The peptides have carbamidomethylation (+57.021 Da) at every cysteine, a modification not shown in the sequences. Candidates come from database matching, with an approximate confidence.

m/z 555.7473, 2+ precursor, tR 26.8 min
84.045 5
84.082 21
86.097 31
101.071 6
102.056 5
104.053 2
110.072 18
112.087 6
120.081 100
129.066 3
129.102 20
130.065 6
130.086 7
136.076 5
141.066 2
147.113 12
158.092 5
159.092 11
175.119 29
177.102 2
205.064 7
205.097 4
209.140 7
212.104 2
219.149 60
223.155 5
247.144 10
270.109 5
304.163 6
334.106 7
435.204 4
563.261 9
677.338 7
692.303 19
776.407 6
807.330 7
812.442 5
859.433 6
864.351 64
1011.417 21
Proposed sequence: VFGDEQMER - 99%
PTMs: none
Bond coverage: 8 of 8
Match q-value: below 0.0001
Order not shown by the fragments: none
Peak identities:
84.045  Imm-E-H2O
101.071  Imm-Q
102.056  Imm-E
104.053  Imm-M
112.087  Imm-R-NH3
120.081  Imm-F
158.092  y1-NH3
175.119  y1
177.102  int. FG-CO
205.097  int. FG
219.149  a2
247.144  b2
304.163  b3
435.204  y3
563.261  y4
692.303  y5
807.330  b7
864.351  y7
1011.417  y8

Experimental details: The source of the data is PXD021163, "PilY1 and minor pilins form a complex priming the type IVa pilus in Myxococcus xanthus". The material is from Myxococcus xanthus DK 1622. Sample conditions: strain: DK1622 derivative. Proteolytic enzyme: trypsin. Acquisition was done on Q Exactive.